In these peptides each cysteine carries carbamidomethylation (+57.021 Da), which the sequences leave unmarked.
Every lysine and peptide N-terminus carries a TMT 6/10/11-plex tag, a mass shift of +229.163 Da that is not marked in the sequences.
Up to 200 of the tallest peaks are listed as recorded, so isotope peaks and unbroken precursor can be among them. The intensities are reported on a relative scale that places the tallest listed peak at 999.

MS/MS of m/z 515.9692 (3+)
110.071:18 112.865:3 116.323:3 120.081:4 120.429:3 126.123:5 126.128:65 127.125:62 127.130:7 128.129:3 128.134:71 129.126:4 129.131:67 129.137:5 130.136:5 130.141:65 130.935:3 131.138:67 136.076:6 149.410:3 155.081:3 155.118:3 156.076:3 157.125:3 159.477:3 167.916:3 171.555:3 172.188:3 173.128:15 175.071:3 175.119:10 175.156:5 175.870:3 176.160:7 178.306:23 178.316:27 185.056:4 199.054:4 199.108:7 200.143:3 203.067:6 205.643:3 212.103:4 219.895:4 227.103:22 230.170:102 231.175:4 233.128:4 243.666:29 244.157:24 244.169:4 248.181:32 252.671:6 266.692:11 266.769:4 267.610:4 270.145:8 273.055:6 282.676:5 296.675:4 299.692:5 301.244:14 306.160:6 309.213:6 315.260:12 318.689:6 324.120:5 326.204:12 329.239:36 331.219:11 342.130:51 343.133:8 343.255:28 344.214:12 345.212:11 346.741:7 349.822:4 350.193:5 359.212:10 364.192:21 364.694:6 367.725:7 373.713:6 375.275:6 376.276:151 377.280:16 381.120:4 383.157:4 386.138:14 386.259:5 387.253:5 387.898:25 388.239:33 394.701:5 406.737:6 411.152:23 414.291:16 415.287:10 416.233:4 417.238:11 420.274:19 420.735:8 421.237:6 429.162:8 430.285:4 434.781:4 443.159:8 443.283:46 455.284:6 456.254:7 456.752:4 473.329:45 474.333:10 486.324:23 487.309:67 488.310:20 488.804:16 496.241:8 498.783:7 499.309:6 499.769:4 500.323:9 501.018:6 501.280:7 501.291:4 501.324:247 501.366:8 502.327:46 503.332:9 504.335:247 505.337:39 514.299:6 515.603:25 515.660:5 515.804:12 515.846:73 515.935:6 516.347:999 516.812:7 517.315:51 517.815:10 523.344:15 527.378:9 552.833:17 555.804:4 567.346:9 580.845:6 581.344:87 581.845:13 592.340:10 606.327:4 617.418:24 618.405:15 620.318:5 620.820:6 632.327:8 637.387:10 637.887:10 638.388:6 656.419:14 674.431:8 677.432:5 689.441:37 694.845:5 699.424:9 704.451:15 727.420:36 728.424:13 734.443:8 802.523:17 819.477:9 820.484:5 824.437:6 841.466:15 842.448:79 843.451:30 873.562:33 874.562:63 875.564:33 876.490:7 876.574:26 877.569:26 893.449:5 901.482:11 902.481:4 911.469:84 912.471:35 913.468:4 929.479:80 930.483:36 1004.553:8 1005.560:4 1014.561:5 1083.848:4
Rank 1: TGLPEDSIQK [firm, 99%]
Modified residues: only the fixed ones; Calculated monoisotopic mass: 1544.8816 Da; Error: +2.7 ppm; Matched intensity: 46%; Bond coverage: 8 of 9; Observed mass: 1544.886 Da
Peaks accounted for:
| m/z | ion |
|---|---|
| 376.276 | y1 |
| 504.335 | y2 |
| 252.671 | y2(2+) |
| 617.418 | y3 |
| 309.213 | y3(2+) |
| 704.451 | y4 |
| 819.477 | y5 |
| 331.219 | b1 |
| 388.239 | b2 |
| 501.324 | b3 |
| 727.420 | b5 |
| 842.448 | b6 |
| 929.479 | b7 |
| 486.324 | y2-H2O |
| 487.309 | y2-NH3 |
| 244.157 | y2-NH3(2+) |
| 344.214 | y4-NH3(2+) |
| 824.437 | b6-H2O |
| 911.469 | b7-H2O |
| 473.329 | a3 |
| 699.424 | a5 |
| 901.482 | a7 |
| 175.071 | DS-CO internal |
| 185.056 | DS-H2O internal |
| 199.108 | PE-CO internal |
| 203.067 | DS internal |
| 227.103 | PE internal |
| 324.120 | PED-H2O internal |
| 342.130 | PED internal |
| 429.162 | PEDS internal |
| 230.170 | whole tag |
| 126.123 | reporter |
| 126.128 | reporter |
| 127.125 | reporter |
| 127.130 | reporter |
| 128.129 | reporter |
| 128.134 | reporter |
| 129.126 | reporter |
| 129.131 | reporter |
| 129.137 | reporter |
| 130.136 | reporter |
| 130.141 | reporter |
| 131.138 | reporter |
| 231.175 | whole tag M+1 |
| 343.133 | PED internal M+1 |
| 377.280 | y1 M+1 |
| 474.333 | a3 M+1 |
| 488.310 | y2-NH3 M+1 |
| 502.327 | b3 M+1 |
| 503.332 | b3 M+2 |
| 505.337 | y2 M+1 |
| 728.424 | b5 M+1 |
| 820.484 | y5 M+1 |
| 843.451 | b6 M+1 |
| 902.481 | a7 M+1 |
| 912.471 | b7-H2O M+1 |
| 913.468 | b7-H2O M+2 |
| 930.483 | b7 M+1 |

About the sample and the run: The sample is from Arabidopsis thaliana. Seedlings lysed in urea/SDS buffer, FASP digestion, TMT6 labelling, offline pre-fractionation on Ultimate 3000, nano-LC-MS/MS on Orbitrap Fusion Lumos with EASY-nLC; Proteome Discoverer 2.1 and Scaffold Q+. Recorded for this sample: strain: Col-4; material: seedlings; genotype: wild type; medium: half-strength Murashige and Skoog, 1% sucrose, agar; fraction: 5. The digesting enzyme was trypsin. MS2 spectra: HCD, acquired on Orbitrap Fusion Lumos.